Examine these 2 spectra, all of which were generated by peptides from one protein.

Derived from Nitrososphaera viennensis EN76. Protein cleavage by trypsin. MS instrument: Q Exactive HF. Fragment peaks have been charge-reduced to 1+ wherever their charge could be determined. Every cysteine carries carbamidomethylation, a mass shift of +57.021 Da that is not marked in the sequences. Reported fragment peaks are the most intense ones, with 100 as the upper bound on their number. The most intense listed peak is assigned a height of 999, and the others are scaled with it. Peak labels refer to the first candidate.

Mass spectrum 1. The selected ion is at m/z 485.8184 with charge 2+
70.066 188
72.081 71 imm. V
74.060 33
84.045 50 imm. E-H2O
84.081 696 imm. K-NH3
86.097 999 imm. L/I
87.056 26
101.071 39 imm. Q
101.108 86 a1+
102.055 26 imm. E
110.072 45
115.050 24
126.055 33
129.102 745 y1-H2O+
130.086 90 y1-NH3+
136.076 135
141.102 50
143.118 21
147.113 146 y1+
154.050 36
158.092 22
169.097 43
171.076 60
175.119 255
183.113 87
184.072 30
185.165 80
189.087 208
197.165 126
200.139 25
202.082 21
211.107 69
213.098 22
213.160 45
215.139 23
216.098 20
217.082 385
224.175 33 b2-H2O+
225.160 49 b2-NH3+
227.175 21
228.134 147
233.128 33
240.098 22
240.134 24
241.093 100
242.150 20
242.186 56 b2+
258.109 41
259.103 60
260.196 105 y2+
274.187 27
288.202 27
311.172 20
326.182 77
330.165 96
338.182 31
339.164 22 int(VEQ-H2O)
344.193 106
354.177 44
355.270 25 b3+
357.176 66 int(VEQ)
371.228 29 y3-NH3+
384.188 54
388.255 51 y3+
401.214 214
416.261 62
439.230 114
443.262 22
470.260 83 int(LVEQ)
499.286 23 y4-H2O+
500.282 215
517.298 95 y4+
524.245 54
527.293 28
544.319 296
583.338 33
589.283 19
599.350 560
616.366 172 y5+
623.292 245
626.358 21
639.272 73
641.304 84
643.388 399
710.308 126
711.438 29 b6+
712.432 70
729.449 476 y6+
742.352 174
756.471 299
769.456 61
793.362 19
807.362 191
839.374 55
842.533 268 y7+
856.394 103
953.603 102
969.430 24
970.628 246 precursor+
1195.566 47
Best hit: KLLVEQIK
Probability correct: 0.99

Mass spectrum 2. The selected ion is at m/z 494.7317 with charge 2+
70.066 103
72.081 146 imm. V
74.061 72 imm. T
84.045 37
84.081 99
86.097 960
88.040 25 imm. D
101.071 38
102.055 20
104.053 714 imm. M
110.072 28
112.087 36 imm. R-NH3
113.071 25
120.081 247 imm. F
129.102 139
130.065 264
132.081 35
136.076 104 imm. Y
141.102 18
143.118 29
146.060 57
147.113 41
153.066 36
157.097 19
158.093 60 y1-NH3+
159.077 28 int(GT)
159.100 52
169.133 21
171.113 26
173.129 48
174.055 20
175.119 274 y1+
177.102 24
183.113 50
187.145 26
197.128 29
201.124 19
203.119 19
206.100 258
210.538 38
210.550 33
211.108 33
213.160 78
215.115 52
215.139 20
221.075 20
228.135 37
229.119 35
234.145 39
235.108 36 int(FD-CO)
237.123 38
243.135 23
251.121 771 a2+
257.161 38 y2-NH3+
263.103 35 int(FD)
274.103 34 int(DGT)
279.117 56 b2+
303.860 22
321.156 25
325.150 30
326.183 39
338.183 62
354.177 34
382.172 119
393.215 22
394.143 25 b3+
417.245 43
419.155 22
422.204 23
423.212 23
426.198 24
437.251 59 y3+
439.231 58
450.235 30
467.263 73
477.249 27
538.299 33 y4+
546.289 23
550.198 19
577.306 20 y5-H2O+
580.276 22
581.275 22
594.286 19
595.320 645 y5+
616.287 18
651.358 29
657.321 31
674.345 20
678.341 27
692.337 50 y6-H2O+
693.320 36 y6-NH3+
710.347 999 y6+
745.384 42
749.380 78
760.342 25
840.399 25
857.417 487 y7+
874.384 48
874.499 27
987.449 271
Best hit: MFDGTYVR
Probability correct: 0.98

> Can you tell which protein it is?
Putative mechanosensitive ion channel MscS (mscS, A0A060HKT3).

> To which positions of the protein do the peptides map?
MFDGTYVR (157-164), KLLVEQIK (251-258).

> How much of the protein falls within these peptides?
5%, that is 16 of 318 residues.